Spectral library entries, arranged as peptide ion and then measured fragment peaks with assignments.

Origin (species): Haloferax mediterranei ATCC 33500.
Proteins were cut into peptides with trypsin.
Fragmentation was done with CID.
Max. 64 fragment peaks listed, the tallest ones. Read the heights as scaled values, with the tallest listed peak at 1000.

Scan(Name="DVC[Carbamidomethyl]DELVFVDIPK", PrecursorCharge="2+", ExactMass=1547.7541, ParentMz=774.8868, ms2=[(72.080, 190, "immonium V"), (84.080, 115, "immonium K-NH3"), (86.096, 233, "immonium L/I"), (100.075, 84), (104.050, 64), (133.044, 317, "immonium C(cam)"), (147.077, 71), (156.083, 64), (185.049, 135), (186.123, 63), (187.108, 393, "a2"), (188.106, 167), (215.103, 312, "b2"), (243.133, 107, "internal EL"), (244.167, 1000, "y2"), (245.165, 181), (259.026, 64), (276.070, 117), (284.123, 80), (350.131, 68), (353.630, 67), (357.253, 94, "y3"), (373.168, 83), (375.133, 275, "b3"), (389.174, 70), (405.111, 191), (472.275, 230, "y4"), (488.204, 80), (518.190, 162, "internal C[Carbamidomethyl]DEL"), (546.318, 61), (571.343, 203, "y5"), (599.249, 92), (600.300, 104), (617.258, 114), (619.197, 162, "b5"), (634.739, 70), (660.276, 67), (667.829, 231, "y11^2"), (701.527, 118), (718.413, 613, "y6"), (721.614, 158), (732.284, 266, "b6"), (733.305, 198), (735.367, 96), (737.349, 62), (749.323, 72), (786.404, 121), (803.354, 75, "a7"), (805.698, 84), (817.481, 491, "y7"), (829.450, 64), (831.353, 172, "b7"), (911.469, 69), (930.561, 189, "y8"), (950.412, 69), (978.413, 121, "b8"), (1006.396, 70), (1006.927, 96), (1033.433, 78), (1059.597, 92, "y9"), (1060.630, 72), (1077.479, 82, "b9"), (1174.630, 137, "y10"), (1334.660, 146, "y11")])
P(correct): 0.99